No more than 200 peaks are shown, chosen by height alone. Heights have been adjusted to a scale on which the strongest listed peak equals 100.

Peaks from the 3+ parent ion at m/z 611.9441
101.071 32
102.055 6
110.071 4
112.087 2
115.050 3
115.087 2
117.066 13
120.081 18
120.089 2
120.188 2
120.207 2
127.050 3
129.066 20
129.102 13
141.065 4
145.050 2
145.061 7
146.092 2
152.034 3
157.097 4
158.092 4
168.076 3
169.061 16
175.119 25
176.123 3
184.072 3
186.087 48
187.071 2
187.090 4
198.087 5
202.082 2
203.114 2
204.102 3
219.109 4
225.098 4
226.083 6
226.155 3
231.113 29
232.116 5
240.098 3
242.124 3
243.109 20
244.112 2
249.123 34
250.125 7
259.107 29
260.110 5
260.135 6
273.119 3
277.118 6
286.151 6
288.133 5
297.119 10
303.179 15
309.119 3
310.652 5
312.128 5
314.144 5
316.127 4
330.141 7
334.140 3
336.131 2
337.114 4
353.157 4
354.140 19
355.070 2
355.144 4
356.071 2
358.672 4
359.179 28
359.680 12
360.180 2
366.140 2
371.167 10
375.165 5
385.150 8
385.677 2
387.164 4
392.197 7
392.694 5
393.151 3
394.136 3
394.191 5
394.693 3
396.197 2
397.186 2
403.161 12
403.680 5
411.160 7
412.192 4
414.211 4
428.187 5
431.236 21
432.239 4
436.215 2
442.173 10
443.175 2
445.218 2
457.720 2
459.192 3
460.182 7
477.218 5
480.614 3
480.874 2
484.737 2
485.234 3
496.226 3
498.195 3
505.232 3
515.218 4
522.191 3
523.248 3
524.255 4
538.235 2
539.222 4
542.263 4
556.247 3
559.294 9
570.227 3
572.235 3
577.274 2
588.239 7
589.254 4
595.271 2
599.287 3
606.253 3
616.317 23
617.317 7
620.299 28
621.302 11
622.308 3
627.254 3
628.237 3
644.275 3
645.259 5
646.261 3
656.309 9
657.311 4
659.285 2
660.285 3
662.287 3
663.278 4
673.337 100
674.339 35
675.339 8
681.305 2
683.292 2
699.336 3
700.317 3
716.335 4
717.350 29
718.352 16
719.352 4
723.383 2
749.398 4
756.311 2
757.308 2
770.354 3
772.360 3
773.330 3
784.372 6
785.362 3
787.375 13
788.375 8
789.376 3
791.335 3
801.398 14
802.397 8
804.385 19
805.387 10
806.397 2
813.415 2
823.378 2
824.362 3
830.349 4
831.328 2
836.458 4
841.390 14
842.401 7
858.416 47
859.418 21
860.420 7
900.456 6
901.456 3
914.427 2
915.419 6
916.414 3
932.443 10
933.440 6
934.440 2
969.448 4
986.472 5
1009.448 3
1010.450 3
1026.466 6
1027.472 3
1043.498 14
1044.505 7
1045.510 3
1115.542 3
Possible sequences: {"EFGSGQGQGQGQGGQQQR": "99%"}
Formula: C72H112N28O29 | Monoisotopic mass: 1832.8150 Da | Precursor mass error: -2.5 ppm | Intensity explained: 53% | Bond coverage: 14 of 17 | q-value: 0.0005 | Protein match: LD07162p (vig, Q9V426) | Taxon: Drosophila melanogaster | Neutral mass: 1832.810 Da | Residues whose order the peaks leave open: E1-F2, S4-Q6
Assignments: 101.07: imm Q, 102.06: a(1), 112.09: imm R-NH3, 115.05: internal-GG, 117.07: internal-GS-CO, 120.08: imm F, 127.05: internal-GS-H2O, 145.06: internal-GS, 158.09: y(1)-NH3, 175.12: y(1), 176.12: y(1) M+1, 184.07: internal-GSG-H2O, 186.09: internal-GQ, 187.09: internal-GQ M+1, 202.08: internal-GSG, 243.11: internal-GQG, 244.11: internal-GQG M+1, 249.12: a(2), 250.13: a(2) M+1, 259.11: b(2)-H2O, 260.11: b(2)-H2O M+1, 273.12: internal-SGQ, 277.12: b(2), 286.15: y(2)-NH3, 303.18: y(2), 314.14: internal-QGQ, 316.13: b(3)-H2O, 330.14: internal-GSGQ, 334.14: b(3), 371.17: internal-GQGQ, 392.69: y(7)-NH3^2, 403.16: b(4)-H2O, 414.21: y(3)-NH3, 431.24: y(3), 432.24: y(3) M+1, 460.18: b(5)-H2O, 485.23: y(9)-NH3^2, 542.26: y(4)-NH3, 559.29: y(4), 588.24: b(6)-H2O, 599.29: y(5)-NH3, 606.25: b(6), 616.32: y(5), 617.32: y(5) M+1, 645.26: b(7)-H2O, 646.26: b(7)-H2O M+1, 656.31: y(6)-NH3, 657.31: y(6)-NH3 M+1, 663.28: b(7), 673.34: y(6), 674.34: y(6) M+1, 675.34: y(6) M+2, 770.35: y(16)-H2O^2, 773.33: b(8)-H2O, 784.37: y(7)-NH3, 791.34: b(8), 801.40: y(7), 802.40: y(7) M+1, 830.35: b(9)-H2O, 831.33: b(9)-NH3, 841.39: y(8)-NH3, 858.42: y(8), 859.42: y(8) M+1, 860.42: y(8) M+2, 969.45: y(9)-NH3, 986.47: y(9), 1026.47: y(10)-NH3, 1027.47: y(10)-NH3 M+1, 1043.50: y(10), 1044.51: y(10) M+1, 1045.51: y(10) M+2

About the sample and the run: This sample is of Drosophila melanogaster origin. The peptides result from digestion with trypsin. Spectra were recorded on Q Exactive using HCD fragmentation.